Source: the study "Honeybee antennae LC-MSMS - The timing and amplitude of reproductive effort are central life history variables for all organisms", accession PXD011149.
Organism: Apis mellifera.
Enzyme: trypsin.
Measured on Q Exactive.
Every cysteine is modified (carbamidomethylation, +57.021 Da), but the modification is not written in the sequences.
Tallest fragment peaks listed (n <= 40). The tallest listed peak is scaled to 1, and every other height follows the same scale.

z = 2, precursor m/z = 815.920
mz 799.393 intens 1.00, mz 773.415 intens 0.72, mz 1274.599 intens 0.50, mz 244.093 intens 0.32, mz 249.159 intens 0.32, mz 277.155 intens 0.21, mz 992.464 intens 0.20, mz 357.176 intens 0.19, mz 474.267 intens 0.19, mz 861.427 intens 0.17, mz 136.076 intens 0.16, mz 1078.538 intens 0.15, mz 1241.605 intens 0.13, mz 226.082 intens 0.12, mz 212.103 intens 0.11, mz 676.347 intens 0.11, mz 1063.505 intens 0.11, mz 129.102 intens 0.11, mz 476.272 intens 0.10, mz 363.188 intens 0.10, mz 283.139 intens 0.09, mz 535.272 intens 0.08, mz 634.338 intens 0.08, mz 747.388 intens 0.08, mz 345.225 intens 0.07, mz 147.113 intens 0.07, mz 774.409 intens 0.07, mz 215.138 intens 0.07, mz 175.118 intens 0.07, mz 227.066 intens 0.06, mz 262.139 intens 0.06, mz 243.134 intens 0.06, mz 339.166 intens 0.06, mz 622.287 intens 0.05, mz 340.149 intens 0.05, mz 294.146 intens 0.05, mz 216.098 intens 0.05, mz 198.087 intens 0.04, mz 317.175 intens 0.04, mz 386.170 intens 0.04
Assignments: 147.113 is y1+, 535.272 is y5+, 634.338 is y6+, 1078.538 is y11+, 1241.605 is y12+, 277.155 is b2+, 129.102 is y1-H2O+, 249.159 is a2+, 136.076 is Imm-Y
Proposed peptide: YILYGSSNVVTGETK, good, 90%
Modifications: none
Bonds covered: 6 of 14
Species: Apis mellifera
Observed mass: 1629.825 Da
Order taken from the database: Y1-I2, G5-V9, T11-T14
Likely co-fragmented peptide: QDLPNAMNAAEITDK [z=2] - 244.093 is b2+, 262.139 is y2+, 357.176 is b3+, 363.188 is y3+, 476.272 is y4+, 676.347 is y6+, 747.388 is y7+, 861.427 is y8+, 1063.505 is y10+, 1274.599 is y12+